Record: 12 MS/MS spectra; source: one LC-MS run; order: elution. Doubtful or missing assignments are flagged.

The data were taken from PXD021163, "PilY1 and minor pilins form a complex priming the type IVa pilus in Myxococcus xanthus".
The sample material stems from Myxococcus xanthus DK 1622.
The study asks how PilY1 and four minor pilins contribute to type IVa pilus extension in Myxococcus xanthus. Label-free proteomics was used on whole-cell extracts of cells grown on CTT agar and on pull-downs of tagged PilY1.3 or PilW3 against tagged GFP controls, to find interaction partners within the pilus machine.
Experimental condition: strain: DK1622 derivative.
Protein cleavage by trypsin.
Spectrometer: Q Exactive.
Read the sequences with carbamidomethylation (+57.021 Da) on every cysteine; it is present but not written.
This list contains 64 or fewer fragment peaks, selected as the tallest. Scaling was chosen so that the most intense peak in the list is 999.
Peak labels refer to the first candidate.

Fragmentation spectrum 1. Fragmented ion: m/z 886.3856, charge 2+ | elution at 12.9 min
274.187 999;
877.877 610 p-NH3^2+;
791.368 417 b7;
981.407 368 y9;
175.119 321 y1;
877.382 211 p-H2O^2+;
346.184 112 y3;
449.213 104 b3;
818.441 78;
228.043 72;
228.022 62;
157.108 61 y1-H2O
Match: RYEAGVDSSATCEGNR
Reliability: highly likely, 90%
Modifications: only the fixed ones | Calculated mass: 1770.7591 Da | Error: -1.4 ppm | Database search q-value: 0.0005 | Protein: Conserved domain protein (MXAN_1512, Q1DC59) | Organism: Myxococcus xanthus | Residues whose order the peaks leave open: R1-E3, A4-D7, S8-E13, G14-N15

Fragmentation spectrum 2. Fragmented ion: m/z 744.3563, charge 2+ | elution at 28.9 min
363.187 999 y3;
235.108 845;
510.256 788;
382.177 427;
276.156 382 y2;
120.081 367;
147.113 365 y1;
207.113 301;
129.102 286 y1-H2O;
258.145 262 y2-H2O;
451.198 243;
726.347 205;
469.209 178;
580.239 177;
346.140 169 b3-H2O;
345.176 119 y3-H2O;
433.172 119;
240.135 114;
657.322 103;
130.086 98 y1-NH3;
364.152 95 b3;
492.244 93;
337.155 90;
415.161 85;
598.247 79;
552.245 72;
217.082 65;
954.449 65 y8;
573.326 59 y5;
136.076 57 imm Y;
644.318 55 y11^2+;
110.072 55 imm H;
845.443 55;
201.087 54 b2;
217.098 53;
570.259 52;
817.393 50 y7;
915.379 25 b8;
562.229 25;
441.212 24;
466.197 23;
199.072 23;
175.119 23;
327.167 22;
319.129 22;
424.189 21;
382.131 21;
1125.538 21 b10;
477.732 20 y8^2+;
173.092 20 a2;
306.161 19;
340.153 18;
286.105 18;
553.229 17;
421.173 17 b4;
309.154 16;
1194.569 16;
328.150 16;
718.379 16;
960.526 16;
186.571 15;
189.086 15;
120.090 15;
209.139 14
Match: AEYGLHDEPISEK
Reliability: almost certain, 99%
Modifications: none | Calculated mass: 1486.6940 Da | Error: +2.7 ppm | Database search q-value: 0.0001 | Protein: Phosphoribosylaminoimidazole-succinocarboxamide synthase (purC, Q1DAL4) | Organism: Myxococcus xanthus | Residues whose order the peaks leave open: A1-E2, D7-E8, P9-I10

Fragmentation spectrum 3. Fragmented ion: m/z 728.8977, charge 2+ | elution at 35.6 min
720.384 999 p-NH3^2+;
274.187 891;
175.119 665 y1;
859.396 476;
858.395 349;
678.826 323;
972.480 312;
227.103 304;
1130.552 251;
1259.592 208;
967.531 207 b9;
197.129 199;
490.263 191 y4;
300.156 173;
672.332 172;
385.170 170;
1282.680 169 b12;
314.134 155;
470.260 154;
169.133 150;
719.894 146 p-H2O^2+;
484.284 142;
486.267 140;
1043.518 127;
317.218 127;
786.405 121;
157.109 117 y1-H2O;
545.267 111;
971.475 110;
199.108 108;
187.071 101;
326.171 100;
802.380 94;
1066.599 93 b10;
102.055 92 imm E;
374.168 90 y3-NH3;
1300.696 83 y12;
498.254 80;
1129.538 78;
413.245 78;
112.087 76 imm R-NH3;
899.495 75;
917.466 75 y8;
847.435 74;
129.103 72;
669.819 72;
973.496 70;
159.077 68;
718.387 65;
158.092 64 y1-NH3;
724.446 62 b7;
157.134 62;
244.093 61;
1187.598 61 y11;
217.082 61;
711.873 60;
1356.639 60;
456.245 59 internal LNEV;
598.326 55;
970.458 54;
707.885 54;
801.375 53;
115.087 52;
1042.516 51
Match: RLGNVALNEVSER
Reliability: almost certain, 99%
Modifications: none | Calculated mass: 1455.7794 Da | Error: +1.0 ppm | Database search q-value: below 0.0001 | Protein: Oxidase, FAD binding (MXAN_1676, Q1DBP5) | Organism: Myxococcus xanthus | Residues whose order the peaks leave open: G3-V5, A6-L7, N8-E9, S11-E12
Likely also present: VPESALGEGEPDVR/2 at m/z 727.86, with b2 197.129, y2 274.187, b3 326.171, y4 486.267, y6 672.332, y7 801.375, y8 858.395, y9 971.475, y10 1042.516

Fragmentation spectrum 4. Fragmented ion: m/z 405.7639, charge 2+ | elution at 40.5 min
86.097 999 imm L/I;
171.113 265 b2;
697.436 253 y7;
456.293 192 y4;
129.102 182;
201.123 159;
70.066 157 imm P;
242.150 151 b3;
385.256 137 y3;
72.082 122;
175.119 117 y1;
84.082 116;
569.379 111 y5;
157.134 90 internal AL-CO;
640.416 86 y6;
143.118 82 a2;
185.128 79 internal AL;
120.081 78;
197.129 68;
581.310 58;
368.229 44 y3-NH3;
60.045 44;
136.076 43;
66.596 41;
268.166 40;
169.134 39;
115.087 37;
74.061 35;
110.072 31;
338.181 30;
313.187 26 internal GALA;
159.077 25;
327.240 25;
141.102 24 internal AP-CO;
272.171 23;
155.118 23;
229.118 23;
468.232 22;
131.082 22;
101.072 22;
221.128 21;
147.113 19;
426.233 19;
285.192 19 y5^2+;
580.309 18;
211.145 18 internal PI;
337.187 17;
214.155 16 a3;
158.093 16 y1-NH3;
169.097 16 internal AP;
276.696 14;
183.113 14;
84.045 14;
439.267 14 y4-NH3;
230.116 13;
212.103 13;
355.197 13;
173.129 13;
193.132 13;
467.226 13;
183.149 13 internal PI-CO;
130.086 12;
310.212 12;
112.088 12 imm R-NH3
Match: LGALAPIR
Reliability: almost certain, 99%
Modifications: none | Calculated mass: 809.5123 Da | Error: +1.1 ppm | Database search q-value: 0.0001 | Protein: Conserved domain protein (MXAN_6050, Q1CZI8) | Organism: Myxococcus xanthus | Residues whose order the peaks leave open: P6-I7

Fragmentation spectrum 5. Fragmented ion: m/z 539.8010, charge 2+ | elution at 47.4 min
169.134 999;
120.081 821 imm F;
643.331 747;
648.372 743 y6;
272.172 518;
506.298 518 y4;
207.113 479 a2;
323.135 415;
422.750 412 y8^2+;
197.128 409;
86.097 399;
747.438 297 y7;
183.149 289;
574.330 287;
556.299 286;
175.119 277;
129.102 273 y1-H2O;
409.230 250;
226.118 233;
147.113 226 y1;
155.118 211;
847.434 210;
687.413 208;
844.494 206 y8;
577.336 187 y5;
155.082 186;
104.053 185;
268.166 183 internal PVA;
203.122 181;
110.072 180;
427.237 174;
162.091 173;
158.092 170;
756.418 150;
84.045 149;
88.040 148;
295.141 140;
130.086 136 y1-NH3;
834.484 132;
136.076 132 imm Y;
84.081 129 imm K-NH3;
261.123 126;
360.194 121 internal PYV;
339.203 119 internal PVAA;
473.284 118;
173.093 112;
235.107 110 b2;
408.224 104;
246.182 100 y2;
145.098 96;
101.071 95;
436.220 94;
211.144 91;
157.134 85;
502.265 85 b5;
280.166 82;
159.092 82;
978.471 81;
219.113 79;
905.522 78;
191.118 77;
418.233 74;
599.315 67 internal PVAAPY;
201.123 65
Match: FSPVAAPYVK
Reliability: almost certain, 99%
Modifications: none | Calculated mass: 1077.5859 Da | Error: +1.5 ppm | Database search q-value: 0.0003 | Protein: Uncharacterized protein (MXAN_1360, Q1DCK6) | Organism: Myxococcus xanthus | Residues whose order the peaks leave open: F1-S2, P7-Y8

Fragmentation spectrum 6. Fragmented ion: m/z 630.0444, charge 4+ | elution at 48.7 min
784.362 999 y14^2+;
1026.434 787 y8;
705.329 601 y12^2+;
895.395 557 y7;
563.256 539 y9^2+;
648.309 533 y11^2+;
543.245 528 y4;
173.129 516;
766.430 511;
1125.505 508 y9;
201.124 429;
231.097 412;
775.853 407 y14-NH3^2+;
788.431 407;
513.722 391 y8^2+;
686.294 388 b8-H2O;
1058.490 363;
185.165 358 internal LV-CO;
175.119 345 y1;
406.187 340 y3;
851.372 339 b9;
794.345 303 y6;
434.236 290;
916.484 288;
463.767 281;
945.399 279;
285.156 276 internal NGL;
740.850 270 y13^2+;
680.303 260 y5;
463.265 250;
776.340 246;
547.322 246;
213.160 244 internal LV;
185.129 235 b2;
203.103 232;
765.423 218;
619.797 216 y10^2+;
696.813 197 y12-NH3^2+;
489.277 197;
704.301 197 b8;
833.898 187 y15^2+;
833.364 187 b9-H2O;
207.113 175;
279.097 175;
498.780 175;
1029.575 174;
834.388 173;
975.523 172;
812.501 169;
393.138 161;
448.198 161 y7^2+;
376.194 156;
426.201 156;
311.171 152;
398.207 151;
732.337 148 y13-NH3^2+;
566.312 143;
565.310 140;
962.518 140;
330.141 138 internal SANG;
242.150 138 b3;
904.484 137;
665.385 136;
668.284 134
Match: LAGGCSASFVSANGLVMTNHHCAR
Reliability: almost certain, 99%
Modifications: only the fixed ones | Calculated mass: 2516.1471 Da | Error: +0.5 ppm | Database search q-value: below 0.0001 | Protein: Dipeptidyl-peptidase (MXAN_3774, Q1D5W7) | Organism: Myxococcus xanthus | Residues whose order the peaks leave open: L1-A2, G4-S8, C22-A23
Likely also present: TELQDAILSNR/2 at m/z 630.33, with b2 231.097, y3 376.194, y4 489.277, y7 788.431, y8 916.484, y9 1029.575

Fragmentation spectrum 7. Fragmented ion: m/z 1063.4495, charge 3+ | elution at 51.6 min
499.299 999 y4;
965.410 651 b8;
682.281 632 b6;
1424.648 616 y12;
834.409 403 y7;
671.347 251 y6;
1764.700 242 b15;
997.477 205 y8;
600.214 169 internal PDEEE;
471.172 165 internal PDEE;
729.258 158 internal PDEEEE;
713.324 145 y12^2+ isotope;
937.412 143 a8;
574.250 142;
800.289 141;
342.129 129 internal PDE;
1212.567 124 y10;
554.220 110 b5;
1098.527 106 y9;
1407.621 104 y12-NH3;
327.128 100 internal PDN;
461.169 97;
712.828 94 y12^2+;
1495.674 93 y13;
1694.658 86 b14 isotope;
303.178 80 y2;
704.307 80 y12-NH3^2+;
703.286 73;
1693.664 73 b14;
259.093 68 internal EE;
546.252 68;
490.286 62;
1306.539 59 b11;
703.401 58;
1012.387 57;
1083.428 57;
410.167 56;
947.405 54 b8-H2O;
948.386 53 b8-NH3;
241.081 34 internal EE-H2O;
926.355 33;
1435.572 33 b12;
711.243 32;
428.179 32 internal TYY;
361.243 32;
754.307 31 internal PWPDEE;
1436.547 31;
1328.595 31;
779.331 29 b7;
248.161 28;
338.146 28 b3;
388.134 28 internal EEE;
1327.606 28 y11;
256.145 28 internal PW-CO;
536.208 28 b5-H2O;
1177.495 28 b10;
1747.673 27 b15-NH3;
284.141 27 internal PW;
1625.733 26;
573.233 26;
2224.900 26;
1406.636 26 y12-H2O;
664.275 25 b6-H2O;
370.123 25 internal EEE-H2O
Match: HAESEQPWPDEEEEAPDNTYYGDPVQR
Reliability: almost certain, 99%
Modifications: none | Calculated mass: 3187.3279 Da | Error: -0.4 ppm | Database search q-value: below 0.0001 | Protein: MJ0042 family finger-like domain protein (MXAN_5723, Q1D0G2) | Organism: Myxococcus xanthus | Residues whose order the peaks leave open: H1-E3, S4-E5, P9-D10, G22-D23, P24-V25, Q26-R27

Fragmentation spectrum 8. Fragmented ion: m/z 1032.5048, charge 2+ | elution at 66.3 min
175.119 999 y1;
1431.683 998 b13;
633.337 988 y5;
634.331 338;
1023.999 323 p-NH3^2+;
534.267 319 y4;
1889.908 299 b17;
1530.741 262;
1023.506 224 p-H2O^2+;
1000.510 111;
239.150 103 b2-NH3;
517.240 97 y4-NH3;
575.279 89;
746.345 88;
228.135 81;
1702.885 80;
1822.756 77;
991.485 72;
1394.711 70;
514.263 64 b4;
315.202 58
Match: VREESLAAFANQDVPFDR
Reliability: about even, 60%

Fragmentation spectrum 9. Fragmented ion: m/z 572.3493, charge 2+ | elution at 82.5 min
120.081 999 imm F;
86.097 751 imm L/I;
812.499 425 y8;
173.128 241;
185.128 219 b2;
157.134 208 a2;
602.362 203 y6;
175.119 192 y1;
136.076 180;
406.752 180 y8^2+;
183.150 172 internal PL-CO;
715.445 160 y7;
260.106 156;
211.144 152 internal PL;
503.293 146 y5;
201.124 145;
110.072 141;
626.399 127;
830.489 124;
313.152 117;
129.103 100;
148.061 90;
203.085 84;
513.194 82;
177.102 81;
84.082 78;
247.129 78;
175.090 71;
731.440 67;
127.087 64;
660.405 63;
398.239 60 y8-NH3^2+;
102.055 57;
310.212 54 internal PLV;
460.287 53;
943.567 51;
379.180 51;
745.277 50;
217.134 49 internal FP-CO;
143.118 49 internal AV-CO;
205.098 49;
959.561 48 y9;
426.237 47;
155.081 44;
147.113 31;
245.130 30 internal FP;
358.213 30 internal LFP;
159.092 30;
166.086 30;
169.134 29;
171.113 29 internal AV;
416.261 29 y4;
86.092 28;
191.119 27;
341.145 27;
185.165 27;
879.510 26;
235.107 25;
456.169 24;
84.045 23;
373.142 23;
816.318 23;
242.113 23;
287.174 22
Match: ALFPLVSAAVR
Reliability: almost certain, 99%
Modifications: none | Calculated mass: 1142.6812 Da | Error: +2.5 ppm | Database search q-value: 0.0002 | Protein: ODP domain-containing protein (MXAN_1784, Q1DBE1) | Organism: Myxococcus xanthus | Residues whose order the peaks leave open: A1-L2, A8-V10

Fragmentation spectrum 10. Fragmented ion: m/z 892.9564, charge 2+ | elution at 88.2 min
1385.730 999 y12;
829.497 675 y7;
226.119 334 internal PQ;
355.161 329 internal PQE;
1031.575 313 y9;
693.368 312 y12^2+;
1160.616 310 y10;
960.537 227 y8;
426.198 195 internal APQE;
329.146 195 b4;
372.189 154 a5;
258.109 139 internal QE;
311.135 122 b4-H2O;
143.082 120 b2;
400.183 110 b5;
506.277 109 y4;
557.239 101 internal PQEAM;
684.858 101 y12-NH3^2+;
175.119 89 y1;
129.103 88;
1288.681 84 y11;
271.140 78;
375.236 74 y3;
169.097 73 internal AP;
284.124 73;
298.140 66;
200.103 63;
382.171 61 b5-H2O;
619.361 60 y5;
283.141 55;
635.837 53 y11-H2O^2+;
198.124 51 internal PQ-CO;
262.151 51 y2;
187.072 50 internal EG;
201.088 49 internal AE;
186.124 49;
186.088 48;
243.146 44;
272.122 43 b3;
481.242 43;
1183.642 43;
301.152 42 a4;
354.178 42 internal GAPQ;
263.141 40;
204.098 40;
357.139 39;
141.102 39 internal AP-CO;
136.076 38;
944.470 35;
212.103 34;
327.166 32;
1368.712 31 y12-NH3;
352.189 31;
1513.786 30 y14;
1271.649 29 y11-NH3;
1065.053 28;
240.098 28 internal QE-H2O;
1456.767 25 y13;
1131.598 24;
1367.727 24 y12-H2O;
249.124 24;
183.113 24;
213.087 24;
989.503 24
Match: AAEGAPQEAMPLLMLSR
Reliability: almost certain, 99%
Modifications: none | Calculated mass: 1783.8961 Da | Error: +1.2 ppm | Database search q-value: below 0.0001 | Protein: Tetratricopeptide repeat protein (MXAN_6747, Q1CXK9) | Organism: Myxococcus xanthus | Residues whose order the peaks leave open: P11-L12

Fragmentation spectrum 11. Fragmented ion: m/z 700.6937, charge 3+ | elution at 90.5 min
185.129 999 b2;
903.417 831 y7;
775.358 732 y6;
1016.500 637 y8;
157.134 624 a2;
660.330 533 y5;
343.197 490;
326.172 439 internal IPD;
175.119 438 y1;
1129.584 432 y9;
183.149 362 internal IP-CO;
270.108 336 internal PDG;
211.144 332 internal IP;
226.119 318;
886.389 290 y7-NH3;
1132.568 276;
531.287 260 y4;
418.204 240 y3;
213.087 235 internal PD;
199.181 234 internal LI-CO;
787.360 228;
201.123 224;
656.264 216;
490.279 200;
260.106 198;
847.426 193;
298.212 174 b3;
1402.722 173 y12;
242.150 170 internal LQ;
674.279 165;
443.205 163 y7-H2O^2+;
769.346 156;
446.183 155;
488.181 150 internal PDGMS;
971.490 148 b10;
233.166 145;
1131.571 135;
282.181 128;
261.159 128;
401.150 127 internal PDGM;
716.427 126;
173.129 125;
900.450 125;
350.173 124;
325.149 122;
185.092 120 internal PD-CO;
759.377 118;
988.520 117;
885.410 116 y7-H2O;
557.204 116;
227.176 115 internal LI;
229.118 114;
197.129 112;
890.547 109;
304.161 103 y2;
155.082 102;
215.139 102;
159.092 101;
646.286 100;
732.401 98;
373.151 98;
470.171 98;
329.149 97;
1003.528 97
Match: ALIPDGMSSVLLQDEINER
Reliability: almost certain, 99%
Modifications: none | Calculated mass: 2099.0569 Da | Error: +1.1 ppm | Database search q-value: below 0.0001 | Protein: Membrane protein (MXAN_6520, Q1CY80) | Organism: Myxococcus xanthus | Residues whose order the peaks leave open: A1-L2, P4-M7, S8-V10

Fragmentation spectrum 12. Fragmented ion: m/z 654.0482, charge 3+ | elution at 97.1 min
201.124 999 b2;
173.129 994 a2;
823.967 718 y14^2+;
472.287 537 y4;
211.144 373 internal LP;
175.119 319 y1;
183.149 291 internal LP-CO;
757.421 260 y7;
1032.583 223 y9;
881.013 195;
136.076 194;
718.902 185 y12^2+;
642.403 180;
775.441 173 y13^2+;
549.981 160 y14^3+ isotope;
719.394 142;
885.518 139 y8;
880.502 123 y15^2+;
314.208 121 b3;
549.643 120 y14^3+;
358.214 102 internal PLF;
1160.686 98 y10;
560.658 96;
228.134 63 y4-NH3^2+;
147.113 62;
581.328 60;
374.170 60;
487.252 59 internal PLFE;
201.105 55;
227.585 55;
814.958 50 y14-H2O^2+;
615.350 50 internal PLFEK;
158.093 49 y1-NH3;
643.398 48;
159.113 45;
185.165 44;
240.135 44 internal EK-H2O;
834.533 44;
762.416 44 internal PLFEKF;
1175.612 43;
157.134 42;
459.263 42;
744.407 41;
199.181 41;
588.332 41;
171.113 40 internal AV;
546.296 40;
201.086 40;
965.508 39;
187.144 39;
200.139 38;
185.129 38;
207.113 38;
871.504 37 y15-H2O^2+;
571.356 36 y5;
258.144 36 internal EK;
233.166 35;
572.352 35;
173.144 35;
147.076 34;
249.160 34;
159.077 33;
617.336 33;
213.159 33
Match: SLLPLFEKFKDAVPSIR
Reliability: almost certain, 99%
Modifications: none | Calculated mass: 1959.1193 Da | Error: +1.8 ppm | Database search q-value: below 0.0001 | Protein: Medium-chain fatty acid--CoA ligase (alkK, Q1CYM5) | Organism: Myxococcus xanthus | Residues whose order the peaks leave open: S1-L2, F6-E7, D11-A12, P14-I16